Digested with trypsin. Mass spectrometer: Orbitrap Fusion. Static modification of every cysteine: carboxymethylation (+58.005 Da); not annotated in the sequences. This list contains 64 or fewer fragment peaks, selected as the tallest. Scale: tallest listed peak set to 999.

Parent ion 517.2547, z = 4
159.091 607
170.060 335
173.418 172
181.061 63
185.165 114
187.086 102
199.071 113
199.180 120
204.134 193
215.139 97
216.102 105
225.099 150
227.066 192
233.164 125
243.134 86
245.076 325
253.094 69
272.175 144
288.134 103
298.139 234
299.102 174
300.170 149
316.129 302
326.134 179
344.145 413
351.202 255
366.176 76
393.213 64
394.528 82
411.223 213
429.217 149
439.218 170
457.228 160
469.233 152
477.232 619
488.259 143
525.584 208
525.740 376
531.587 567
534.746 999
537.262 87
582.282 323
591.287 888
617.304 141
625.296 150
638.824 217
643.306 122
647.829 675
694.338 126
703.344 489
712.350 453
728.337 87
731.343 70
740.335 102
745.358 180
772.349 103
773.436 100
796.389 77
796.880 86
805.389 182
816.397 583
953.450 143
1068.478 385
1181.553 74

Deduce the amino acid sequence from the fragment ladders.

For precursor m/z 517.2547 and charge 4+: neutral mass 2064.990 Da.

The y series is read from the C-terminus and starts from water plus a proton (19.018):
y2 204.134: +185.116 = possibly G + K (order not shown)
y3 351.202: +147.068 = F
y4 488.259: +137.057 = H
y5 617.304: +129.045 = E
y6 745.358: +128.054 = Q
y7 816.397: +71.039 = A
y8 953.450: +137.053 = H
y9 1068.478: +115.028 = maybe D
From the last y ion up to MH+: 997.52 = a gap that this step does not resolve

b fragments, read from the N-terminus, starting with one proton (1.007):
b2 245.076: +244.069 = possibly D + E, or M(+15.99) + P (order not shown)
b3 344.145: +99.069 = V
b4 457.228: +113.083 = L/I
b5 643.306: +186.078 = W
b6 772.349: +129.043 = E

From b 772.349, y 1068.478 and the neutral mass: 226.18 = maybe L/I + L/I

What the steps support is <244.069>VLWE<226.18><115.028>HAQEHF<185.116>; they leave the rest open. Leu and Ile weigh the same, so both are written L.

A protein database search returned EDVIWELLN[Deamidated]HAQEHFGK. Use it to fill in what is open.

244.069: ED, 244.070 by calculation
226.18: LL, 226.168 by calculation
115.028: N[Deamidated], 115.027 by calculation
185.116: GK, 185.116 by calculation
Total: 2064.991 Da calculated, 2064.990 Da from the precursor.

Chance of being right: 0.99
Interpreted peaks: y9²⁺ at 534.746; y10²⁺ at 591.287; y11²⁺ at 647.829; y8²⁺ at 477.232; Imm-W at 159.091; y7 at 816.397; y12-H2O²⁺ at 703.344; y12²⁺ at 712.350; b3 at 344.145; y9 at 1068.478; y9-H2O²⁺ at 525.740; b2 at 245.076; y10-H2O²⁺ at 582.282; int WE at 316.129; y3 at 351.202; y11-H2O²⁺ at 638.824; y2 at 204.134; b2-H2O at 227.066; y13²⁺ at 805.389; y6 at 745.358; b3-H2O at 326.134; b4-H2O at 439.218; b4 at 457.228; int N[Deamidated]H-CO at 225.099; b5-H2O at 625.296; int IW at 300.170; int IW-CO at 272.175; y4 at 488.259; y8 at 953.450; y5 at 617.304; b5 at 643.306; b6 at 772.349; int WE-CO at 288.134; int EL-CO at 215.139; y13³⁺ at 537.262; y6-NH3 at 728.337; int EL at 243.134; y13-NH3²⁺ at 796.880; y10³⁺ at 394.528; y13-H2O²⁺ at 796.389; int LN[Deamidated]H at 366.176; int N[Deamidated]H at 253.094